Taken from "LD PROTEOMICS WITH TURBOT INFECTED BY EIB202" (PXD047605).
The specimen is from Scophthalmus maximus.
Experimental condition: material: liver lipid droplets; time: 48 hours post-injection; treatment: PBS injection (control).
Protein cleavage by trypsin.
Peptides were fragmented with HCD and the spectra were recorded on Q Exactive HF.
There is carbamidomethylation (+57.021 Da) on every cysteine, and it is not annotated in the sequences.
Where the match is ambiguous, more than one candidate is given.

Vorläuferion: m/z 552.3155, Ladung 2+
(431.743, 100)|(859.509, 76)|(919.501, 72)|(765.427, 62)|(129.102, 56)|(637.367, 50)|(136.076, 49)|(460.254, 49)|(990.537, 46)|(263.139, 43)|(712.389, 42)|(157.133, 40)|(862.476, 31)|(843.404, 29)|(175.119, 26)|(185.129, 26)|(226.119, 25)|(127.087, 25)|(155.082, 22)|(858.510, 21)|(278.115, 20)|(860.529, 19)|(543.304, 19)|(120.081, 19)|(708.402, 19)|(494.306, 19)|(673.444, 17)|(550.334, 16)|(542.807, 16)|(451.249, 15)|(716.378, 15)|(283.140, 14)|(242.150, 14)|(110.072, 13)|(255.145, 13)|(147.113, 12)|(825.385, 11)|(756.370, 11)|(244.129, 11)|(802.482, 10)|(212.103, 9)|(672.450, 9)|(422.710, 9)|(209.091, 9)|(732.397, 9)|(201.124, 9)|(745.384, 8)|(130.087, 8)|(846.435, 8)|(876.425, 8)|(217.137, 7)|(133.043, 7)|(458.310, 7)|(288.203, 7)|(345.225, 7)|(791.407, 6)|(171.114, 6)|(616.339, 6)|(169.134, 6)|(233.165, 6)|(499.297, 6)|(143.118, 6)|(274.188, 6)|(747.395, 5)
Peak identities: 127.087 GP-CO internal, 136.076 immonium Y, 155.082 GP internal, 157.133 a2, 175.119 y1, 185.129 b2, 212.103 GPG internal, 226.119 AGP internal, 242.150 b3, 274.188 y2, 283.140 AGPG internal, 431.743 y8^2+, 451.249 y9-H2O^2+, 460.254 y9^2+, 543.304 prec-H2O^2+, 550.334 y4, 637.367 y5, 708.402 y6, 765.427 y7, 862.476 y8, 919.501 y9, 990.537 y10
ID: IAGPGASYIVR
ID confidence: 0.99
Other candidates: nothing close
Calculated monoisotopic mass: 1102.6135 Da
Measured neutral mass: 1102.616 Da
Stretches of unproven order: Y8-I9